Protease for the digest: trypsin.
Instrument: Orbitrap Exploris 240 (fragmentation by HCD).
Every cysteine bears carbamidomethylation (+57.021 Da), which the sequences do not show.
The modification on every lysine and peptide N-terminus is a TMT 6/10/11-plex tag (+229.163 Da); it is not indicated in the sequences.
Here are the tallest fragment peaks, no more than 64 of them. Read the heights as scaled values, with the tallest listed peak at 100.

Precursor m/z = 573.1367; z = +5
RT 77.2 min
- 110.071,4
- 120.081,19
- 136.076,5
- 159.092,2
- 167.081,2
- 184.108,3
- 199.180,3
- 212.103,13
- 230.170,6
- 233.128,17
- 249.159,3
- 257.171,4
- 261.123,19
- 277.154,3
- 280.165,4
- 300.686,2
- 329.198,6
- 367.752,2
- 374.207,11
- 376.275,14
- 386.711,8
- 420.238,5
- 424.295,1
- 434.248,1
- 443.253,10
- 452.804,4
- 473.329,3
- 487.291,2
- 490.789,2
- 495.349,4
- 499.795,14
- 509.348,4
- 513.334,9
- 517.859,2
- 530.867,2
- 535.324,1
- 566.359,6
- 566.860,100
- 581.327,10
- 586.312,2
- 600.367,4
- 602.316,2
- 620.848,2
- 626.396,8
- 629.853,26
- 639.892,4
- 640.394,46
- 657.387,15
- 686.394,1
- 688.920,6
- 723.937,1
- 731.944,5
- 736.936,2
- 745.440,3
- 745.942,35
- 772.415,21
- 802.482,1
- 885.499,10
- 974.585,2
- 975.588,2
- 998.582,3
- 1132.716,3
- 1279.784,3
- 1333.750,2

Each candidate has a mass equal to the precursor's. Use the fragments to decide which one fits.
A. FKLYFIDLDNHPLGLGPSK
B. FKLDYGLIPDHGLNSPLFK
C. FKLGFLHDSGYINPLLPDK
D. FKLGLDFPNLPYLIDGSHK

It is D, FKLGLDFPNLPYLIDGSHK.

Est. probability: 0.99
What each peak is:
110.07,immonium H
120.08,immonium F
136.08,immonium Y
184.11,internal PN-CO
212.10,internal PN
230.17,whole tag
233.13,internal PY-CO
249.16,internal YL-CO
257.17,y2++
261.12,internal PY
277.15,internal YL
300.69,y3++
329.20,y4++
367.75,b2++
374.21,internal LPY
376.28,y1
386.71,y5++
420.24,y9+++
424.30,b3++
434.25,y6-H2O++
443.25,y6++
452.80,b4++
487.29,internal LPYL
490.79,y7-H2O++
499.80,y7++
509.35,b5++
513.33,y2
566.86,b6++
581.33,y8++
600.37,y3
602.32,internal PYLID
620.85,y9-H2O++
629.85,y9++
640.39,b7++
657.39,y4
686.39,y10++
688.92,b8++
736.94,b9-H2O++
745.94,b9++
772.42,y5
802.48,b10++
885.50,y6
998.58,y7
1132.72,b6
1279.78,b7